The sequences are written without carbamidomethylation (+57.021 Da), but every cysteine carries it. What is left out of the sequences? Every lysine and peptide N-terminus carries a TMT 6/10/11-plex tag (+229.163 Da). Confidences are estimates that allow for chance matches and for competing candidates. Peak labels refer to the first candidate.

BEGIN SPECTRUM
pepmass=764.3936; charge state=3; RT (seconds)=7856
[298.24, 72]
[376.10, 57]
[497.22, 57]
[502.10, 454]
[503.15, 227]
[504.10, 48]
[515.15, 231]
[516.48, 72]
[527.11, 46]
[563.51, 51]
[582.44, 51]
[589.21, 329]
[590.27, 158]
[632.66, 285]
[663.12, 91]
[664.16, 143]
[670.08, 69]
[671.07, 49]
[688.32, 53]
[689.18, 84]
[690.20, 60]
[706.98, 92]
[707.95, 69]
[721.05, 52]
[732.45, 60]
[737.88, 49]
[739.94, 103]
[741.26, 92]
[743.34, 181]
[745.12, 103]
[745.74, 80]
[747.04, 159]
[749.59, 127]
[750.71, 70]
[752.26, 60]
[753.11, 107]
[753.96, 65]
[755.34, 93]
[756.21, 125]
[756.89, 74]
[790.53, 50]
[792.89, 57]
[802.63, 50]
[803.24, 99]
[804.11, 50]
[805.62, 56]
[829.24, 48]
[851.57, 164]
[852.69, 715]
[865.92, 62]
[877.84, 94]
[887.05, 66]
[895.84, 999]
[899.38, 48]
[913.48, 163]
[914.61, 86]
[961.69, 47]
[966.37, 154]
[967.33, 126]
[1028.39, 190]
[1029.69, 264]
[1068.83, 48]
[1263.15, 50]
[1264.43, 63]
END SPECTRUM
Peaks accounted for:
497.22 → b3-H2O
502.10 → y4
515.15 → b3
589.21 → y5
590.27 → y5 M+1
632.66 → y11++
663.12 → b11++
688.32 → y6
745.12 → b12++
803.24 → y7
804.11 → y7 M+1
895.84 → b15++
913.48 → b7
914.61 → b7 M+1
966.37 → y8
1028.39 → b8
Peptide candidates:
* ATLPSTLDPAEYDVSPETR	0.90
Precursor mass error: +2.5 ppm
Bonds covered: 8 of 18
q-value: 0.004
From protein: NADH dehydrogenase [ubiquinone] 1 beta subcomplex subunit 4 (Ndufb4, Q9CQC7)
Protein positions: 12-30
Organism: Mus musculus
Specificity: one end was not made by the enzyme
Order not fixed by the main ion series: A1-L3, P4-L7, P9-E11, P16-R19

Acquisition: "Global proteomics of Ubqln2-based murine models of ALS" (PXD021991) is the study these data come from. The study's record names Homo sapiens and Mus musculus. Sample conditions: material: hippocampus; tmt channels: Ubqln2 knockout and wild type littermates mixed; method: TMT10-plex SPS-MS3, Orbitrap Fusion; fraction: 11. For digestion, trypsin was used. The data were collected using CID fragmentation. The fragment scans are low resolution (about ±0.5 m/z).